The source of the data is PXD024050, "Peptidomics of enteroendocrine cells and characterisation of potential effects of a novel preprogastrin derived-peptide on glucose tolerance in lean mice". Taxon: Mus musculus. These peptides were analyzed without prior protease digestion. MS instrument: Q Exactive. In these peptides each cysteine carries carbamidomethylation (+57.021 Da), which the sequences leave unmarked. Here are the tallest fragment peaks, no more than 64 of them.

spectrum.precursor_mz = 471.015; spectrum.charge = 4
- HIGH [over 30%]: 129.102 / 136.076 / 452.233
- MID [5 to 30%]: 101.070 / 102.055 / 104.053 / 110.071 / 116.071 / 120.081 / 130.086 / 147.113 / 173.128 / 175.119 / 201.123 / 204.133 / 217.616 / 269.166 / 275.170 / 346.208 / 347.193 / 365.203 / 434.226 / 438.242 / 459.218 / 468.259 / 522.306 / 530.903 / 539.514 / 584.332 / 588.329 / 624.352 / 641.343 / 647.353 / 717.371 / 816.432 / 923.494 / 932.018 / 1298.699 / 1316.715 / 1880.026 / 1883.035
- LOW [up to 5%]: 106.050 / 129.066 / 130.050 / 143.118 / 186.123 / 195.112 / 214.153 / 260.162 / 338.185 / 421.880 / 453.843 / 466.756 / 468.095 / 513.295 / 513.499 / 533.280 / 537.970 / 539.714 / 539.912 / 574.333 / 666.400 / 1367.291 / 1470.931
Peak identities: 129.102 is y1-H2O; 452.233 is b4; 110.071 is immonium H; 1298.699 is y12-H2O; 347.193 is b6^2; 104.053 is immonium M; 147.113 is y1; 365.203 is b3; 346.208 is y4; 1316.715 is y12; 204.133 is y2; 130.086 is y1-NH3; 102.055 is immonium E; 717.371 is y7; 588.329 is y6; 101.070 is immonium Q; 816.432 is y8; 647.353 is b11^2; 217.616 is b4-H2O^2; 434.226 is b4-H2O; 275.170 is y3; 466.756 is prec-NH3^4; 186.123 is y2-H2O; 338.185 is b6-H2O^2
Peptide candidates:
- RAHSIQIMKVEEIAAGK	99%
Calculated monoisotopic mass: 1880.0302 Da
Matched intensity: 52%
Backbone bonds with an ion: 11 of 16
Protein match: Large ribosomal subunit protein eL20 (Rpl18a, P62717)
Location: 120-136
Taxon: Mus musculus
Observed mass: 1880.031 Da
Residues whose order the peaks leave open: R1-H3, I7-K9, E12-I13